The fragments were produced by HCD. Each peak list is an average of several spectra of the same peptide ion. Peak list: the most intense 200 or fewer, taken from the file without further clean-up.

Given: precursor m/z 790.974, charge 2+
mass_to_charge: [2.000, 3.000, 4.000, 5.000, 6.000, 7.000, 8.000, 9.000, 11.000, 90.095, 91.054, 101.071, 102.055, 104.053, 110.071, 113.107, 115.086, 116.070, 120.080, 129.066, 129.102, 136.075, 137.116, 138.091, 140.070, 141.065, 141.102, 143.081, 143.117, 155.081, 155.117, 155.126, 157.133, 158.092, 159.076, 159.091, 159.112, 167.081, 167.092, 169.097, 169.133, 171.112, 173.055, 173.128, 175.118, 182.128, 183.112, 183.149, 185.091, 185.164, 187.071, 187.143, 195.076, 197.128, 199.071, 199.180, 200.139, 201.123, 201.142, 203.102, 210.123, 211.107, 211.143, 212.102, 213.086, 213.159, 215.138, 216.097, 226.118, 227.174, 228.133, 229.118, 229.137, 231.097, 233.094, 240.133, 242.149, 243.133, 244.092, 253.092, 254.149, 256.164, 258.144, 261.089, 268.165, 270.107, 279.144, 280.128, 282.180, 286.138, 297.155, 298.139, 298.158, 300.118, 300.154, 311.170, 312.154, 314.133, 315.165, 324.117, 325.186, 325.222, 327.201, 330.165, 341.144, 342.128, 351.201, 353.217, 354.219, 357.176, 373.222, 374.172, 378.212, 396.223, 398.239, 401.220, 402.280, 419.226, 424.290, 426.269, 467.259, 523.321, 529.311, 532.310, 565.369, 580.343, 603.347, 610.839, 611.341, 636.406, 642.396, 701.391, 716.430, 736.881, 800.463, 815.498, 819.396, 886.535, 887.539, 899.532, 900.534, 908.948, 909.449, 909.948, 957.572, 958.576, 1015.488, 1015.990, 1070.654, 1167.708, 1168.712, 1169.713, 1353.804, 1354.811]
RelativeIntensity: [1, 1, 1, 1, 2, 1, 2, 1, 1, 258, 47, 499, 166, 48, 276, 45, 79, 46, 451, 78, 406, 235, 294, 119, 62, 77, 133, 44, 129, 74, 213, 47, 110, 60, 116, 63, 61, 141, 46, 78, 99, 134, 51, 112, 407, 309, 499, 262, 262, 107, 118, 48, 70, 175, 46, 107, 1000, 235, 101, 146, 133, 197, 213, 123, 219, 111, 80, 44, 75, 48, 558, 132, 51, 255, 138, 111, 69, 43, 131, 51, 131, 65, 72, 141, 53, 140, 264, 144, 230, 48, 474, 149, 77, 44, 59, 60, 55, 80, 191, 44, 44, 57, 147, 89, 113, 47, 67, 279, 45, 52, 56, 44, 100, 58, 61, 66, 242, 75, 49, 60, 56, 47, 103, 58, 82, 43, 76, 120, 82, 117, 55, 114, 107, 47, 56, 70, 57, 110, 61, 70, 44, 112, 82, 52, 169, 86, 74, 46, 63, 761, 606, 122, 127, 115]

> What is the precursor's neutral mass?
In daltons, 1579.933, from (m/z − 1.00728) × 2.

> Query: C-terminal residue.
R = arginine.

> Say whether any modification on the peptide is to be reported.
Yes, modified as follows: a heavy SILAC label on R15.

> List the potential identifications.
QVSVPLAAVLAIYAR(+10)
P(correct): 95%
Competing matches: VQSVPLAAVLAIYAR(+10) (5%)
These differ by one swap of neighbours.

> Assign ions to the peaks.
- 101.071: a1
- 136.075: immonium Y
- 200.139: a2
- 201.142: a2 M+1
- 210.123: b2-H2O
- 211.107: b2-NH3
- 228.133: b2
- 229.137: b2 M+1
- 242.149: int. AAV
- 256.164: y2
- 282.180: int. PLA
- 297.155: b3-H2O
- 298.139: b3-NH3
- 298.158: b3-H2O M+1
- 315.165: b3
- 353.217: int. PLAA
- 354.219: int. PLAA M+1
- 396.223: b4-H2O
- 401.220: y3-H2O
- 419.226: y3
- 532.310: y4
- 565.369: int. PLAAVL
- 603.347: y5
- 716.430: y6
- 815.498: y7
- 886.535: y8
- 887.539: y8 M+1
- 957.572: y9
- 958.576: y9 M+1
- 1070.654: y10
- 1167.708: y11
- 1168.712: y11 M+1
- 1169.713: y11 M+2
- 1353.804: y13
- 1354.811: y13 M+1